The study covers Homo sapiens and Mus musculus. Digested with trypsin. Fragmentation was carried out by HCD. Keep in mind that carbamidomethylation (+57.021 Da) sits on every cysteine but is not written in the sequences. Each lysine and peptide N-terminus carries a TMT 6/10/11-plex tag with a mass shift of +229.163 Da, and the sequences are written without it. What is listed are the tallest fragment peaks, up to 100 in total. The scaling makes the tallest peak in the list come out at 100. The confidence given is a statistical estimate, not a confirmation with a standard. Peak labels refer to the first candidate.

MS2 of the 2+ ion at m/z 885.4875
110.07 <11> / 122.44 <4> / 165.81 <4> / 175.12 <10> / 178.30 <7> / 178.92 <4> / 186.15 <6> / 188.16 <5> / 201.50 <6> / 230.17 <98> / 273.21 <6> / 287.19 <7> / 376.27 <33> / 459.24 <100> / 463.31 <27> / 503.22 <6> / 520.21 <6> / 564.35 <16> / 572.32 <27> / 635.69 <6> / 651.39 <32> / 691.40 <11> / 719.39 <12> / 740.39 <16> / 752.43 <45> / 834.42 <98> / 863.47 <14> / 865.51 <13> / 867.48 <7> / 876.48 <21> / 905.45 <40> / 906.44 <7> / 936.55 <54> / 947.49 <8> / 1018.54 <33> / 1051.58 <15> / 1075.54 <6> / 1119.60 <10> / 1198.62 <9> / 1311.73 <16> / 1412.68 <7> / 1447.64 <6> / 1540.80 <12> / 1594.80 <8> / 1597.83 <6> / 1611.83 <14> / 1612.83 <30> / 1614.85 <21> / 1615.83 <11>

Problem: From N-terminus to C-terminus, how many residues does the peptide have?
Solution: Length: 13 residues.

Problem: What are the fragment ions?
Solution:
ion	m/z
y(1) +K	376.27
y(2) +S	463.31
y(3) +T	564.35
y(4) +S	651.39
y(5) +T	752.43
y(7) +AI	936.55
y(8) +D	1051.58
y(10) +LF	1311.73
b(1) +G	287.19
b(3) +GD	459.24
b(4) +L	572.32
b(5) +F	719.39
b(6) +D	834.42
b(7) +A	905.45
b(8) +I	1018.54
a(5)	691.40
precursor-18^2	876.48
intact tag	230.17

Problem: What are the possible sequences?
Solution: GGDLFDAITSTSK
Certainty: highly likely, 90%

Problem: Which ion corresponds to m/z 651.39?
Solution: Peak at m/z 651.39, assigned y(4): the last 4 residues (STSK), charge 1+.

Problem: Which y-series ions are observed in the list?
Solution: y1, y2, y3, y4, y5, y7, y8 and y10.